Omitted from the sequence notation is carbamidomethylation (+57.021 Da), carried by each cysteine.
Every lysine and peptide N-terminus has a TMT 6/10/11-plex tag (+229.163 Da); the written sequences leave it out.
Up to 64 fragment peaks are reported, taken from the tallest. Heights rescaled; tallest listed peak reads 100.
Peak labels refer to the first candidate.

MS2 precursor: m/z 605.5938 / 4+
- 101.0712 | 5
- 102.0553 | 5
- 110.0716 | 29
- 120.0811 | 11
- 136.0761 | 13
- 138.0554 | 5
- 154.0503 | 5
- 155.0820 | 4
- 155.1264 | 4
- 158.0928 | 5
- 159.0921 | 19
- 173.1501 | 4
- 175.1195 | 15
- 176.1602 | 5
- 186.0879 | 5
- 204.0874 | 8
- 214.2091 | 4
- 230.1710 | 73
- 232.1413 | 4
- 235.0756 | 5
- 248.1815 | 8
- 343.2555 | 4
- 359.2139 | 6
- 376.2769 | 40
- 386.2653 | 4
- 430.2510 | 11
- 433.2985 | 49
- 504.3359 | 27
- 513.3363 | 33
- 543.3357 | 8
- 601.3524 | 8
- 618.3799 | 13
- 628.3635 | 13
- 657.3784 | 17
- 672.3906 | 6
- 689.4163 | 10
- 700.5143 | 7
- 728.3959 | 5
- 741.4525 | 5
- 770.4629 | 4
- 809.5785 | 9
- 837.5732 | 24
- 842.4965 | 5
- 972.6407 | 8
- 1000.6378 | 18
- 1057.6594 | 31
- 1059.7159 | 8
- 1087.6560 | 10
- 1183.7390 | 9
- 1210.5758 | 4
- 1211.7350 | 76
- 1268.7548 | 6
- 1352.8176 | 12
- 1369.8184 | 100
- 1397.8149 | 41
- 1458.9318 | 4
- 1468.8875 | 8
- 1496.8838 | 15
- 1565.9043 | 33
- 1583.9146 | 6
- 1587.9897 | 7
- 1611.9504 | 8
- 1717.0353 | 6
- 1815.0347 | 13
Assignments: 376.2769 (y1), 433.2985 (y2), 504.3359 (y3), 618.3799 (y4), 689.4163 (y5), 343.2555 (b1), 700.5143 (b2), 837.5732 (b3), 1000.6378 (b4), 1057.6594 (b5), 1211.7350 (b7), 1397.8149 (b8), 1496.8838 (b9), 1583.9146 (b10), 601.3524 (y4-NH3), 672.3906 (y5-NH3), 1565.9043 (b10-H2O), 809.5785 (a3), 972.6407 (a4), 1183.7390 (a7), 1369.8184 (a8), 1468.8875 (a9), 155.0820 (internal-GP), 158.0928 (internal-AN-CO), 186.0879 (internal-AN), 235.0756 (internal-SM(ox)), 110.0716 (immonium H), 136.0761 (immonium Y), 159.0921 (immonium W), 230.1710 (cleaved tag)
Sequence: LKHYGPGWVSM(ox)ANAGK (confidence 0.99)
Precursor mass error: +0.4 ppm | Share of listed intensity explained: 72% | Backbone bonds with an ion: 14 of 15 | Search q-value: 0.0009 | Source protein: Peptidyl-prolyl cis-trans isomerase B (PPIB, P23284) | Order taken from the database: P6-G7

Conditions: Sample source (organism): Homo sapiens. Recorded for this sample: strain: iPSC line with NKX2-1 GFP and SFTPC tdTomato reporters; material: iPSC-derived alveolar epithelial type 2 cells; genotype: doxycycline-inducible KRAS G12D in AAVS1; extract: whole proteome; tmt mix: doxycycline vs vehicle. The protease used was trypsin. Measurements were performed with Q Exactive HF-X as the instrument. Multiply charged fragments may be listed at their singly charged m/z, since the data were charge-deconvoluted.